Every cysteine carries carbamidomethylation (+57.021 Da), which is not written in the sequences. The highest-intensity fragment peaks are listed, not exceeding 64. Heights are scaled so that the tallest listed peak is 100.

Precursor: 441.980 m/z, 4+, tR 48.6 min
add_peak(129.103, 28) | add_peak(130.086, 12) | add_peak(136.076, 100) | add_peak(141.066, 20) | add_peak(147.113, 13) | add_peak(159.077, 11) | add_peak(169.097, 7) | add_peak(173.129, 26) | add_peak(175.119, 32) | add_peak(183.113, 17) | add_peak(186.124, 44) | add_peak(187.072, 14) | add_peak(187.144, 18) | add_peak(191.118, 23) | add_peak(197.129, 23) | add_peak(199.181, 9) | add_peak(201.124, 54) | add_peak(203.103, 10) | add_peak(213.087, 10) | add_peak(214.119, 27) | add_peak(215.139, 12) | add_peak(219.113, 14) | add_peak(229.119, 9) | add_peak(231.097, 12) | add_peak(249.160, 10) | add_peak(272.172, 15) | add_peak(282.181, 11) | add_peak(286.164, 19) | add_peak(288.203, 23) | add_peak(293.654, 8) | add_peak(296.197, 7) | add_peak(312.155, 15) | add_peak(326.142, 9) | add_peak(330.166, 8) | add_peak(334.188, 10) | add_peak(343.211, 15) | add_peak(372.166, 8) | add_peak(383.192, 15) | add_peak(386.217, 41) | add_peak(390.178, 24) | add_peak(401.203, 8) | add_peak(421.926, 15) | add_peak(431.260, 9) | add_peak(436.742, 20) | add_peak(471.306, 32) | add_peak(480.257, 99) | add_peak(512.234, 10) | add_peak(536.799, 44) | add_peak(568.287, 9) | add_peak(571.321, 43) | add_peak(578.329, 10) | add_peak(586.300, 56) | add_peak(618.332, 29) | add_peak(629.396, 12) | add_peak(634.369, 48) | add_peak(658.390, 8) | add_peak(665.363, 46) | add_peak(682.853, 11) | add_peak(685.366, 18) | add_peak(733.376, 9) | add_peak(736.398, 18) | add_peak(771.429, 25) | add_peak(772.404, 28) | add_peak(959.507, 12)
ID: ADLTEYLSTHYKAPR
Conf.: confident, 99%
Runners-up: none found
Modifications: none
Monoisotopic mass: 1763.8842 Da
Cleavages seen: 13 of 14
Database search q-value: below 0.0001
Protein's organism: Homo sapiens
Measured neutral mass: 1763.891 Da
Annotation: 136.08 (Imm-Y); 159.08 (a2+); 169.10 (int. AP); 173.13 (int. LS-CO); 175.12 (y1+); 183.11 (int. LS-H2O); 187.07 (b2+); 187.14 (int. LT-CO); 197.13 (int. LT-H2O); 201.12 (int. LS); 203.10 (int. TE-CO); 213.09 (int. TE-H2O); 215.14 (int. LT); 229.12 (int. DL); 231.10 (int. TE); 272.17 (y2+); 312.16 (int. DLT-H2O); 330.17 (int. DLT); 343.21 (y3+); 383.19 (b4-H2O+); 386.22 (y6++); 401.20 (b4+); 436.74 (y7++); 471.31 (y4+); 480.26 (y8++); 512.23 (b5-H2O+); 536.80 (y9++); 618.33 (y10++); 634.37 (y5+); 682.85 (y11++); 733.38 (y12++); 771.43 (y6+); 959.51 (y8+)

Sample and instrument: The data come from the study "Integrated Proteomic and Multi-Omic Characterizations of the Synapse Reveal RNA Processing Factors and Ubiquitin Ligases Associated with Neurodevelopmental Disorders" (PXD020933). Species in the dataset: Homo sapiens and Mus musculus. Peptides were generated by digestion with trypsin. The spectra come from Q Exactive, and fragmentation was by HCD.